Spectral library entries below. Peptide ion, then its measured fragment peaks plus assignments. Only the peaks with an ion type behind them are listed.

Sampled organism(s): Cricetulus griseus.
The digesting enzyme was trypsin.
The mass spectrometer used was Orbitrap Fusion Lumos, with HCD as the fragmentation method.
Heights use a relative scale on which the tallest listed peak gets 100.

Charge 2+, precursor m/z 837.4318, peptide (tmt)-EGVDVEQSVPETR
<pre>
158.09 [8.4] [y1-NH3]
175.12 [42.6] [y1]
199.11 [6.6] [PE-CO internal]
227.10 [13.1] [PE internal]
230.17 [90.6] [intact tag]
259.14 [17.6] [y2-NH3]
272.12 [5.6] [GVD internal]
276.17 [76.5] [y2]
328.15 [8.1] [PET internal]
331.22 [29.0] [a1]
359.21 [33.5] [b1]
416.23 [27.8] [b2]
485.24 [35.2] [y4-NH3]
487.31 [24.5] [a3]
502.26 [39.1] [y4]
515.30 [19.0] [b3]
601.33 [11.4] [y5]
630.33 [100.0] [b4]
688.36 [10.8] [y6]
701.41 [5.7] [a5]
729.40 [36.8] [b5]
798.41 [6.6] [y7-H2O]
816.42 [31.0] [y7]
828.43 [15.6] [p-H2O^2+]
830.45 [12.3] [a6]
858.44 [44.9] [b6]
945.46 [17.2] [y8]
958.50 [7.7] [a7]
986.50 [32.3] [b7]
1044.53 [76.8] [y9]
1055.52 [40.5] [b8-H2O]
1073.53 [41.0] [b8]
1144.60 [9.3] [a9]
1154.59 [13.8] [b9-H2O]
1159.56 [25.1] [y10]
1172.60 [11.8] [b9]
1258.63 [9.4] [y11]
1315.65 [41.0] [y12]
</pre>
ID confidence: 0.99

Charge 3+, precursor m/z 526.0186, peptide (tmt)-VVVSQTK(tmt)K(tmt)
<pre>
230.17 [100.0] [intact tag]
301.24 [29.2] [a1]
329.24 [40.7] [b1]
376.28 [22.9] [y1]
417.79 [3.7] [y3^2+]
428.31 [19.2] [b2]
481.82 [3.6] [y4^2+]
574.87 [17.1] [y6^2+]
600.89 [4.4] [b7^2+]
614.41 [4.8] [b4]
624.41 [31.6] [y7^2+]
742.47 [4.0] [b5]
834.58 [4.9] [y3]
1049.67 [11.6] [y5]
1148.74 [4.5] [y6]
</pre>
ID confidence: 0.99

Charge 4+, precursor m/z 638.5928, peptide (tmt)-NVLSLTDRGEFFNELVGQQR
<pre>
120.08 [42.9] [imm. F]
175.12 [14.8] [y1]
226.08 [6.5] [NE-H2O internal]
230.17 [40.1] [intact tag]
244.09 [5.9] [NE internal]
286.15 [11.2] [y2-NH3]
344.21 [14.2] [b1]
415.29 [7.4] [a2]
431.24 [6.3] [y3]
443.28 [23.7] [b2]
471.23 [9.2] [y4-NH3]
488.26 [100.0] [y4]
556.37 [13.5] [b3]
570.30 [6.1] [y5-NH3]
587.33 [88.0] [y5]
625.39 [7.6] [b4-H2O]
643.40 [14.2] [b4]
657.87 [47.9] [b10^2+]
700.41 [25.9] [y6]
731.40 [46.0] [b11^2+]
756.48 [5.7] [b5]
804.93 [36.1] [b12^2+]
829.45 [9.0] [y7]
861.96 [55.6] [b13^2+]
917.96 [12.7] [b14-NH3^2+]
926.48 [52.6] [b14^2+]
943.50 [5.6] [y8]
972.56 [7.3] [b7]
</pre>
ID confidence: 0.99